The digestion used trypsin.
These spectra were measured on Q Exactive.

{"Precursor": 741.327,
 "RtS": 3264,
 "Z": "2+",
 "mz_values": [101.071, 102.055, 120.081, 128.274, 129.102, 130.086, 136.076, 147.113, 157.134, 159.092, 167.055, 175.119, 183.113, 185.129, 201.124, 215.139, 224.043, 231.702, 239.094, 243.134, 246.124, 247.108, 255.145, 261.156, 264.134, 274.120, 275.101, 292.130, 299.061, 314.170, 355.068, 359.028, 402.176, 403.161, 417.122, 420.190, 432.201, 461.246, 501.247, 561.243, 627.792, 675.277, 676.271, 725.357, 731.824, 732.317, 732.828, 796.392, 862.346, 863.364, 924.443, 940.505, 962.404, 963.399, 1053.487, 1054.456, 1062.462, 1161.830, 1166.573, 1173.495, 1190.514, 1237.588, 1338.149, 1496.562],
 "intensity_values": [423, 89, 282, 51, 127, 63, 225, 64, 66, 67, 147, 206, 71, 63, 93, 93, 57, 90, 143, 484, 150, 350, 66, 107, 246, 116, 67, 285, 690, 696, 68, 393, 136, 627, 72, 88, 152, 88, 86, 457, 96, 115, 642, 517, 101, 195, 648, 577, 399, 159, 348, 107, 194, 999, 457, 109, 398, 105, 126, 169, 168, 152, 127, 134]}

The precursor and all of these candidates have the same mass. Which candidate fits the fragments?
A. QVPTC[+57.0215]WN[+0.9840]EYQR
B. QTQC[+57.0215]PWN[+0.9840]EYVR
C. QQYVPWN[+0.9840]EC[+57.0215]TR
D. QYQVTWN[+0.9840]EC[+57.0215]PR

QYQVTWN[+0.9840]EC[+57.0215]PR, choice D.

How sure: 99%
Fragment matches: 101.071 -> a1; 102.055 -> imm(E); 136.076 -> imm(Y); 159.092 -> imm(W); 175.119 -> y1; 183.113 -> internal-VT-H2O; 201.124 -> internal-VT; 255.145 -> y2-NH3; 264.134 -> a2; 274.120 -> b2-H2O; 275.101 -> b2-NH3; 292.130 -> b2; 402.176 -> b3-H2O; 403.161 -> b3-NH3; 420.190 -> b3; 432.201 -> y3; 501.247 -> b4-H2O; 561.243 -> y4; 676.271 -> y5; 732.317 -> precursor-H2O^2; 862.346 -> y6; 963.399 -> y7; 1062.462 -> y8; 1173.495 -> y9-NH3; 1190.514 -> y9